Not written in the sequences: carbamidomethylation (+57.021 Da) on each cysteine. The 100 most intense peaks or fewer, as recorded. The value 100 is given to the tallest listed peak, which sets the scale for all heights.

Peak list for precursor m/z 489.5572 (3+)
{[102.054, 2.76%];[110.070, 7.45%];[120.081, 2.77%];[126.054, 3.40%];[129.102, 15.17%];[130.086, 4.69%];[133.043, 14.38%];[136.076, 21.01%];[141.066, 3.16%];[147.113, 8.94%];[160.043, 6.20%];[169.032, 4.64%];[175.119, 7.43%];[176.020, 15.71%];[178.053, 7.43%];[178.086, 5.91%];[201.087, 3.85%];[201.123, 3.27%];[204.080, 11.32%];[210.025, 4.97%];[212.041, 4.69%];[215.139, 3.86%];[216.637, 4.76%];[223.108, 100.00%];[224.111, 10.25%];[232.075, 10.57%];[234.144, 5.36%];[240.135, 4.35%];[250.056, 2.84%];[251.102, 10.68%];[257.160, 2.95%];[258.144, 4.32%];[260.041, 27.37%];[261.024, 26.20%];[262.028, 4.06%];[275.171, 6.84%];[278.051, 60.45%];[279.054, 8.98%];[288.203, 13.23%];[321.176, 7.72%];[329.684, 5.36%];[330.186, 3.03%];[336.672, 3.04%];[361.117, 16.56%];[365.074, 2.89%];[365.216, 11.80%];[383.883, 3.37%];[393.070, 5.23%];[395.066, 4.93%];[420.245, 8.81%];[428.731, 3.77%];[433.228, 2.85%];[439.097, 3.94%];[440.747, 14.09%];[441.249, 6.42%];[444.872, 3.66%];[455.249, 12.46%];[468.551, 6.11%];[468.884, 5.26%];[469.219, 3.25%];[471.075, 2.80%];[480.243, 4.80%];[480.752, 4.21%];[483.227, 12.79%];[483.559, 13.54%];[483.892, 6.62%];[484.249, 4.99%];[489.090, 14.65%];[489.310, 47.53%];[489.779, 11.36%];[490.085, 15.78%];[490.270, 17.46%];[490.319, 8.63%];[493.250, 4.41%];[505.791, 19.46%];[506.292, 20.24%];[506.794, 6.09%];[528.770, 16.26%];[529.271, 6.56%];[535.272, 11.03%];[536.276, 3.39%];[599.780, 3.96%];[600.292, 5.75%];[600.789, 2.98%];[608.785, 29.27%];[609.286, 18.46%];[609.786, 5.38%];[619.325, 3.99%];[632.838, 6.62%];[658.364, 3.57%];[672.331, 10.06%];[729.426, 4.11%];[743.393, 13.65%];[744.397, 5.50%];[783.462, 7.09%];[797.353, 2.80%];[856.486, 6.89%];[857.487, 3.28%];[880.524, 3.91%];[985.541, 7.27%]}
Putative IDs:
  SYCAEIAHN(deam)VSSK (high)
PTMs: deamidation on N9; Calculated monoisotopic mass: 1465.6507 Da; Explained intensity: 38%; Neutral mass: 1465.650 Da; Order not fixed by the main ion series: S1-Y2, I6-A7
Assignments: {"147.113": "y1+", "234.144": "y2+", "321.176": "y3+", "420.245": "y4+", "535.272": "y5+", "672.331": "y6+", "336.672": "y6++", "428.731": "y8++", "493.250": "y9++", "528.770": "y10++", "608.785": "y11++", "251.102": "b2+", "129.102": "y1-H2O+", "130.086": "y1-NH3+", "484.249": "y9-H2O++", "599.780": "y11-H2O++", "223.108": "a2+", "483.559": "precursor-H2O+++", "361.117": "int. CAE", "102.054": "immonium E", "110.070": "immonium H", "133.043": "immonium C(cam)", "136.076": "immonium Y", "224.111": "a2+ isotope", "483.892": "precursor-H2O+++ isotope", "529.271": "y10++ isotope", "536.276": "y5+ isotope", "609.286": "y11++ isotope", "609.786": "y11++ 2nd isotope"}

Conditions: The sample was obtained from Homo sapiens. Transduced HEK-293T cells lysed in 1% NP-40; anti-FLAG or anti-MYC immunoprecipitation, urea wash and 8 M urea elution; LC-MS/MS on Q Exactive, searched as human isoforms database. The protein sample was treated with trypsin for digestion. Measured on Q Exactive (HCD).